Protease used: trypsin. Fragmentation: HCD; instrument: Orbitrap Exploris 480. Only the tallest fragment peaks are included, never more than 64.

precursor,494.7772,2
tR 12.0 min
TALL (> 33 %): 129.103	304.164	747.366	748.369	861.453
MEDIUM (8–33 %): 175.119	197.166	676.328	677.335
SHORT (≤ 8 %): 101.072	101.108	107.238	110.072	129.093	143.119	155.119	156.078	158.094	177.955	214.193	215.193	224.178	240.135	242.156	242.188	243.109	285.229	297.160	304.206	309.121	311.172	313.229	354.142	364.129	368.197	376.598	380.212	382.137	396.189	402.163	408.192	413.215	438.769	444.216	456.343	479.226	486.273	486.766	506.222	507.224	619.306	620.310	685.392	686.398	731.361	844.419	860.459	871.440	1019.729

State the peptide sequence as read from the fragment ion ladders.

Taking the precursor at m/z 494.7772 with its charge of 2+, we get a neutral mass of 987.540 Da.

Start at 19.018 (water plus a proton) and follow the y series from the C-terminus:
y1 175.119: +156.101 = R
y2 304.164: +129.045 = E
y4 506.222: +202.058 = possibly A + M, or C + V, or D + S (order not shown)
y5 619.306: +113.084 = L/I
y6 676.328: +57.022 = G
y7 747.366: +71.038 = A
y8 860.459: +113.093 = L/I
From the last y ion up to MH+: 128.09 = K

From the N-terminus, the b series, with one proton (1.007) as its origin:
b2 242.188: +241.181 = possibly K + L/I (order not shown)
b3 313.229: +71.041 = A
b 685.392: +372.163 = a gap consistent with W + W
Delta (MH+ - H2O - last b): 285.14 = possibly E + R, or V + W (order not shown)

Sequence with mass gaps: KLAGL{202.058}ER. Mass does not tell L from I, so L stands for either.

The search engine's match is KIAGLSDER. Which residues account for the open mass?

Gap 202.058 -> SD (202.059)
The peptide's calculated mass is 987.535 Da.

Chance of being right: 99%
Assigned peaks:
175.12: y1 +R
304.16: y2 +E
506.22: y4 +SD
619.31: y5 +L
676.33: y6 +G
747.37: y7 +A
860.46: y8 +I
242.19: b2 +KI
313.23: b3 +A
685.39: b7
158.09: y1-NH3
402.16: y3-NH3
224.18: b2-H2O
101.11: a1
214.19: a2
285.23: a3